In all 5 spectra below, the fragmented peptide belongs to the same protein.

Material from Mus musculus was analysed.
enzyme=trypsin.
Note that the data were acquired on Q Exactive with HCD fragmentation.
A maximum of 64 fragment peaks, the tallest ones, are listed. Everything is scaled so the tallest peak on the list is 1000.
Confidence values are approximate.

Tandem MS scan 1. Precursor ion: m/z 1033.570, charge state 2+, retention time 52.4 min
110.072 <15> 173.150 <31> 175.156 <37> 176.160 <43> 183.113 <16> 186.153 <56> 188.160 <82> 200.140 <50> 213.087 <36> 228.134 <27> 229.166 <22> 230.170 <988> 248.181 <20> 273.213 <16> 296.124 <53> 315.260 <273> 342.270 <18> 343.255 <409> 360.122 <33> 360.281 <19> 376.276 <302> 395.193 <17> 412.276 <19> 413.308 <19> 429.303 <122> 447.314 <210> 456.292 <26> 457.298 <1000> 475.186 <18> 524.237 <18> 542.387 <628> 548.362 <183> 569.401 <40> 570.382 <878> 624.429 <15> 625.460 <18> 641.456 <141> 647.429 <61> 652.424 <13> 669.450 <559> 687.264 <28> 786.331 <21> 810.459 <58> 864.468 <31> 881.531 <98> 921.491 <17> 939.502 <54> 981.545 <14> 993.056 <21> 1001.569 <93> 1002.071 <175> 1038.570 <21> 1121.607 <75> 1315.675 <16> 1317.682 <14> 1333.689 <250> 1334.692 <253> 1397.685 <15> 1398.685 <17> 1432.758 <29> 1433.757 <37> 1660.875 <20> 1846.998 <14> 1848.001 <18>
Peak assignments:
mz,ion
376.276,y1
447.314,y2
548.362,y3
647.429,y4
810.459,y5
939.502,y6
1038.570,y7
1397.685,y10
343.255,b1
457.298,b2
570.382,b3
669.450,b4
881.531,b6
921.491,y6-H2O
1121.607,y8-CH4SO
1333.689,y10-CH4SO
1432.758,y11-CH4SO
652.424,b4-NH3
315.260,a1
429.303,a2
542.387,a3
641.456,a4
1001.569,precursor-CH4SO++
200.140,internal NI-CO
213.087,internal PD
228.134,internal NI
360.122,internal PDM(+15.99)
230.170,cleaved tag
1002.071,precursor-CH4SO++ iso1
1334.692,y10-CH4SO iso1
1398.685,y10 iso1
1433.757,y11-CH4SO iso1
Likeliest peptide: (+229.16)-INIVPDM(+15.99)VEM(+31.99)VTAK(+229.16)
Reliability: fairly confident, 90%

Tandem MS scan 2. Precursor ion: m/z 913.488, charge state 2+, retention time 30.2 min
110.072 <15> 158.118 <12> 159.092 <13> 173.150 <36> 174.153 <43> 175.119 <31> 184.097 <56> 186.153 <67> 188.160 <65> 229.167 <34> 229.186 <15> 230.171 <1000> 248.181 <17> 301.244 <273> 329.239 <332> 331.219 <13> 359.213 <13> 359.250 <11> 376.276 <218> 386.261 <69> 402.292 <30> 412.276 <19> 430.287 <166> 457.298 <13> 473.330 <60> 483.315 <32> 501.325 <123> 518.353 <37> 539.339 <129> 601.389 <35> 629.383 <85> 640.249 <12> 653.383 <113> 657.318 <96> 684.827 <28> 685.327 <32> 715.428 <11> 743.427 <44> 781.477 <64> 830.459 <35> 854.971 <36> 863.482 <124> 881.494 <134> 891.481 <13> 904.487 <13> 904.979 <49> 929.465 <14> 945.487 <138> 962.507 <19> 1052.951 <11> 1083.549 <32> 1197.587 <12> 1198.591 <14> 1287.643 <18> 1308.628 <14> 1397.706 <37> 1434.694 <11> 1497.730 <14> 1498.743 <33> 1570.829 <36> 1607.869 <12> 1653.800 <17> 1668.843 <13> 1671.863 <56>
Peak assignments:
mz,ion
376.276,y1
539.339,y2
653.383,y3
881.494,y4
1083.549,y6
1197.587,y7
1497.730,y10
329.239,b1
430.287,b2
501.325,b3
629.383,b4
743.427,b5
830.459,b6
945.487,b7
1287.643,b9
359.250,y1-NH3
863.482,y4-H2O
1308.628,y8-NH3
412.276,b2-H2O
483.315,b3-H2O
301.244,a1
402.292,a2
473.330,a3
601.389,a4
715.428,a5
904.487,precursor-H2O++
904.979,precursor-NH3++
230.171,cleaved tag
1198.591,y7 iso1
Likeliest peptide: (+229.16)-VTAQNSDK(+100.02)NYK(+229.16)
Reliability: fairly confident, 90%

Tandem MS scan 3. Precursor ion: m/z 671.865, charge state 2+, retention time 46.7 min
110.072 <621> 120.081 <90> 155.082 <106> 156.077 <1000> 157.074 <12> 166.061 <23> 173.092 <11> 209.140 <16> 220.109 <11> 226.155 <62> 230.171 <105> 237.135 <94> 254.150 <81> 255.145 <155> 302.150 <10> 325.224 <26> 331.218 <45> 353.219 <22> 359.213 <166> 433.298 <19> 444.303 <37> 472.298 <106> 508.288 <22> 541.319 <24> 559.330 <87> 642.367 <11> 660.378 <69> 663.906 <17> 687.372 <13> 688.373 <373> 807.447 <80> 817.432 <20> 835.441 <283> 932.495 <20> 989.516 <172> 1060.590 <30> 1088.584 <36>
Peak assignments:
mz,ion
156.077,y1
255.145,y2
508.288,y5
359.213,b1
472.298,b2
559.330,b3
688.373,b4
835.441,b5
932.495,b6
989.516,b7
1088.584,b8
237.135,y2-H2O
541.319,b3-H2O
817.432,b5-H2O
331.218,a1
444.303,a2
660.378,a4
807.447,a5
1060.590,a8
155.082,internal PG
254.150,internal PGV
302.150,internal FPG
353.219,internal PGVV
110.072,Imm-H
120.081,Imm-F
230.171,cleaved tag
Likeliest peptide: (+229.16)-EISEFPGVVH
Reliability: confident, 99%

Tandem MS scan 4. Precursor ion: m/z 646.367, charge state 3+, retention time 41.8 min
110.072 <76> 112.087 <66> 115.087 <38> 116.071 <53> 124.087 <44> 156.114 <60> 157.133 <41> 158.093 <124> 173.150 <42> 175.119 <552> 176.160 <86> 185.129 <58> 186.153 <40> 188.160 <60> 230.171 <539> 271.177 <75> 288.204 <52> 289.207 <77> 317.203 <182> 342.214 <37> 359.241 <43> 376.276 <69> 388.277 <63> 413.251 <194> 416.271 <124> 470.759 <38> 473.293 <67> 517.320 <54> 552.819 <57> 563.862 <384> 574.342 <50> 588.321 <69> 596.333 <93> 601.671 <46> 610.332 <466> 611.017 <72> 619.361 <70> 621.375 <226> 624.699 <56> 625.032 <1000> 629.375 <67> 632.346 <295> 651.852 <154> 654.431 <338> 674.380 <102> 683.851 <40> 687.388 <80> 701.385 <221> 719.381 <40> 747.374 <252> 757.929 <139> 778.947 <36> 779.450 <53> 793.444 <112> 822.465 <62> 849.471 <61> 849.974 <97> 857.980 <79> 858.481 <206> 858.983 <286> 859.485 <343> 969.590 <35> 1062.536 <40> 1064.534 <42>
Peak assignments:
mz,ion
175.119,y1
288.204,y2
359.241,y3
317.203,b1
416.271,b2
517.320,b3
632.346,b4
747.374,b5
552.819,b6++
610.332,b7++
683.851,b8++
158.093,y1-NH3
271.177,y2-NH3
342.214,y3-NH3
654.431,y6-CH4SO
289.207,a1
388.277,a2
719.381,a5
625.032,precursor-CH4SO+++
588.321,internal DDK(+229.16)
112.087,Imm-R-NH3
230.171,cleaved tag
Likeliest peptide: (+229.16)-SVTDDK(+229.16)DM(+15.99)VLALR
Reliability: confident, 99%

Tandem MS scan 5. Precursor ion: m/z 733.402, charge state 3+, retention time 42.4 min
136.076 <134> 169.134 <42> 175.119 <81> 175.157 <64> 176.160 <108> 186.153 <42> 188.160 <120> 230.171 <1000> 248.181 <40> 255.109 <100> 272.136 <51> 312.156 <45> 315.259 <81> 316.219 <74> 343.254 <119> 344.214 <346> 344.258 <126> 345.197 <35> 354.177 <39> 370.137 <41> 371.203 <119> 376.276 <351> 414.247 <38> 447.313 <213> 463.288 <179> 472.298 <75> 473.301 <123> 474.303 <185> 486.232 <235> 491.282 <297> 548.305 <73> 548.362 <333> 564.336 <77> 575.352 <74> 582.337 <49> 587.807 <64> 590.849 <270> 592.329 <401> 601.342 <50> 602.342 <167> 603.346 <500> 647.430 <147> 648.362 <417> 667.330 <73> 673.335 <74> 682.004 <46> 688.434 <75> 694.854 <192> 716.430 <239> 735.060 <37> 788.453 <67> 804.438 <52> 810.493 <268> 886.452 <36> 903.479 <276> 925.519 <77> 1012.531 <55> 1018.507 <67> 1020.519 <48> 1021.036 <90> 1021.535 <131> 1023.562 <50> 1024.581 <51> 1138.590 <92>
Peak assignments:
mz,ion
376.276,y1
447.313,y2
548.362,y3
647.430,y4
810.493,y5
925.519,y6
1024.581,y7
590.849,y8++
648.362,y9++
344.214,b1
491.282,b2
592.329,b3
788.453,b5
903.479,b6
1018.507,b7
587.807,b8++
694.854,b10++
582.337,y8-NH3++
886.452,b6-NH3
316.219,a1
463.288,a2
564.336,a3
272.136,internal DR
312.156,internal PVD
371.203,internal DRV
486.232,internal VDDR
136.076,Imm-Y
230.171,cleaved tag
Likeliest peptide: (+229.16)-NFTPVDDRVDYVTAK(+229.16)
Reliability: confident, 99%

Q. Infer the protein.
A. Nebulin (Neb, A0A571BF58).